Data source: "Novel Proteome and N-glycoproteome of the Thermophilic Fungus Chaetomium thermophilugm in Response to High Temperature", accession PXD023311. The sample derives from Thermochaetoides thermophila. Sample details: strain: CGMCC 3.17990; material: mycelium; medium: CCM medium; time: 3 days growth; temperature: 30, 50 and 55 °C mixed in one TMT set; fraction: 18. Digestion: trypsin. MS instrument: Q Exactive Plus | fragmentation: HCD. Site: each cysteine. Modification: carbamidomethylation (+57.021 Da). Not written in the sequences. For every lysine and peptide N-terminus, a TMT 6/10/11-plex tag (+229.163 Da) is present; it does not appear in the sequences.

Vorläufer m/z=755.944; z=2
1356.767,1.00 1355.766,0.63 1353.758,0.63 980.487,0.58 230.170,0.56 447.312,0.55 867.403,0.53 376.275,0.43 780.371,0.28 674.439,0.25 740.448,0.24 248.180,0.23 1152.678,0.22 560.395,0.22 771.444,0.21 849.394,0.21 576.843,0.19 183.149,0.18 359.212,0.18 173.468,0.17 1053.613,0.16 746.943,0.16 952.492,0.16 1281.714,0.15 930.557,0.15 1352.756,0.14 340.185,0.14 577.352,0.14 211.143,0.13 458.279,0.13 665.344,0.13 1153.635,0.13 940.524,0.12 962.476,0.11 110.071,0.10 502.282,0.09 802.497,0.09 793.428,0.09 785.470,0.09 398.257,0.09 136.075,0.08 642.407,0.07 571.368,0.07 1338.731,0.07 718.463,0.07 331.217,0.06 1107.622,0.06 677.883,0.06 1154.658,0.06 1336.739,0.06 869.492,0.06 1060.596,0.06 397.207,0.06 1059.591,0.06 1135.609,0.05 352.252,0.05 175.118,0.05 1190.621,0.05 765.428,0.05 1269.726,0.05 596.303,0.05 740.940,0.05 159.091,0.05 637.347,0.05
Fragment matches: whole tag at 230.170; y1 at 376.275; y9 at 1152.678; y9^2 at 576.843; b1 at 359.212; y8 at 1053.613; prec-18^2 at 746.943; b2 at 458.279; y7 at 940.524; b5 at 793.428; b4 at 642.407; b3 at 571.368; y5 at 718.463; a1 at 331.217; a9 at 1107.622; y6 at 869.492; b9 at 1135.609; a5 at 765.428
Plausible peptides: {"EVLAEVGSVK plus a sodium ion in place of a proton (+21.982 Da), site not determined": "strong"}
Protein's organism: Chaetomium thermophilum; Measured neutral mass: 1509.873 Da